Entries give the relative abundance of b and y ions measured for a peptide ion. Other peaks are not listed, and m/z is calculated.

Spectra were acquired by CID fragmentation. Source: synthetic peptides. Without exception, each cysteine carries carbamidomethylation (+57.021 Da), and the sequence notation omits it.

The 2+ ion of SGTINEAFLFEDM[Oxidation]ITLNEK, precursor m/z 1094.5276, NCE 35
390.198 15 y3+
473.235 2 b5+
503.282 12 y4+
602.278 5 b6+
604.330 26 y5+
628.297 2 y10++
673.315 6 b7+
717.414 9 y6+
758.374 3 y12++
793.892 1 y13++
820.384 12 b8+
858.413 1 y14++
864.450 12 y7+
915.435 28 y15++
933.468 18 b9+
971.977 3 y16++
979.477 33 y8+
1022.501 2 y17++
1051.012 6 y18++
1080.536 10 b10+
1108.519 41 y9+
1209.579 7 b11+
1255.588 100 y10+
1324.606 5 b12+
1368.672 61 y11+
1471.641 6 b13+
1515.740 47 y12+
1584.725 13 b14+
1586.777 25 y13+
1685.773 6 b15+
1715.820 8 y14+
1798.857 8 b16+
1829.863 6 y15+
1912.900 6 b17+

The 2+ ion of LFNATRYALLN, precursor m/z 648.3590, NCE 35
246.145 12 y2+
261.160 2 b2+
359.229 8 y3+
375.203 3 b3+
430.266 4 y4+
446.240 3 b4+
461.261 3 y8++
469.248 2 b8++
518.283 7 y9++
525.790 51 b9++
547.287 8 b5+
582.332 100 b10++
591.817 6 y10++
593.329 8 y5+
703.389 9 b6+
749.430 4 y6+
850.478 7 y7+
866.452 7 b7+
921.515 3 y8+
937.489 32 b8+
1035.558 10 y9+
1050.573 62 b9+
1163.657 21 b10+

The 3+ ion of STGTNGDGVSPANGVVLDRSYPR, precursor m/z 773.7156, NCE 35
339.688 4 y5++
347.156 2 b4+
461.199 2 b5+
503.277 2 y8++
581.322 4 y10++
633.247 5 b7+
638.344 1 y11++
678.368 3 y5+
690.269 1 b8+
722.389 31 y13++
765.905 100 y14++
789.337 3 b9+
815.439 15 y15++
843.950 55 y16++
876.369 1 b10+
901.463 22 y17++
929.974 37 y18++
986.995 27 y19++
1037.519 4 y20++
1066.030 11 y21++

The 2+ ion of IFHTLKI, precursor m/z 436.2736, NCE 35
132.102 10 y1+
260.197 9 y2+
261.160 25 b2+
306.679 67 b5++
370.726 100 b6++
373.281 9 y3+
379.732 93 y6++
398.219 24 b3+
474.329 21 y4+
499.266 7 b4+
611.388 76 y5+
612.350 46 b5+
740.445 28 b6+
758.456 24 y6+

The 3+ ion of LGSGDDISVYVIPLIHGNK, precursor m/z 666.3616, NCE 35
258.145 1 b3+
318.177 2 y3+
389.732 22 y7++
430.193 2 b5+
446.274 7 y8++
455.236 4 y4+
495.808 6 y9++
545.220 8 b6+
568.320 5 y5+
577.340 20 y10++
626.874 8 y11++
658.304 1 b7+
670.390 8 y12++
681.404 3 y6+
726.932 18 y13++
745.336 1 b8+
778.457 100 y7+
784.446 17 y14++
840.454 3 b16++
841.959 15 y15++
844.405 10 b9+
868.965 1 b17++
870.470 22 y16++
891.541 14 y8+
913.986 54 y17++
942.497 43 y18++
990.609 10 y9+
1007.468 12 b10+
1106.536 21 b11+
1153.673 6 y10+
1219.620 5 b12+